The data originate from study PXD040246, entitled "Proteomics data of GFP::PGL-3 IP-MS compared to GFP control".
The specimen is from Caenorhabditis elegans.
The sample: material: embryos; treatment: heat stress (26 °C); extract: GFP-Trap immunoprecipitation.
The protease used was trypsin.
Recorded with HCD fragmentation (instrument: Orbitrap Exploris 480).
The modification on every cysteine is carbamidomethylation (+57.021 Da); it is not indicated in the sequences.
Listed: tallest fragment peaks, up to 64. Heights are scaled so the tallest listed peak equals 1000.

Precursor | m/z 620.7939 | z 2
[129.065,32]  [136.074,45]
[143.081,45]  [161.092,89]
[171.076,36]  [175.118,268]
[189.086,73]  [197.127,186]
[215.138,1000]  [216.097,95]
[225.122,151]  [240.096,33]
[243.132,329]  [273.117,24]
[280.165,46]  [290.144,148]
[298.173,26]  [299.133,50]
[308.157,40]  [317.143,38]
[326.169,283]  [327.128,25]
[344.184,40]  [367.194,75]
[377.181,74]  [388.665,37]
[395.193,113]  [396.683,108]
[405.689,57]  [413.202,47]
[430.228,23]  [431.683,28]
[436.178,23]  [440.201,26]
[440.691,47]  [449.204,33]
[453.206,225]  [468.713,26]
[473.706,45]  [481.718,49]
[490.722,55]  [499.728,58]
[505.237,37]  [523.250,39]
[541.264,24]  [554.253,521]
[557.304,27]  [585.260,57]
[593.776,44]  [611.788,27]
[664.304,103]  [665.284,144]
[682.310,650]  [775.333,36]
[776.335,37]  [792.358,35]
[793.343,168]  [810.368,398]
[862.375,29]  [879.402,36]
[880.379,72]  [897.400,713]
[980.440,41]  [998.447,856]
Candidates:
  ELTSQQTYDR (prob. 0.99)
Calculated mass: 1239.5731 Da
Share of listed intensity explained: 85%
Backbone bonds with an ion: 8 of 9
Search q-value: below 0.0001
Organism: Caenorhabditis elegans
Order taken from the database: E1-L2
Identified fragments: Y immonium (136.07) | internal-TS-28 (161.09) | internal-TS-18 (171.08) | y1 (175.12) | internal-TS (189.09) | a2 (215.14) | internal-SQ (216.10) | b2-18 (225.12) | b2 (243.13) | y2-17 (273.12) | y2 (290.14) | internal-TSQ-18 (299.13) | internal-TSQ (317.14) | b3-18 (326.17) | y6-18^2+ (396.68) | y6^2+ (405.69) | b4-18 (413.20) | internal-LTSQ (430.23) | y3-17 (436.18) | y7-18^2+ (440.20) | y7-17^2+ (440.69) | y7^2+ (449.20) | y3 (453.21) | y8-18^2+ (490.72) | y8^2+ (499.73) | y4 (554.25) | parent-18^2+ (611.79) | y5-18 (664.30) | y5-17 (665.28) | y5 (682.31) | y6-18 (792.36) | y6-17 (793.34) | y6 (810.37) | y7-17 (880.38) | y7 (897.40) | y8-18 (980.44) | y8 (998.45)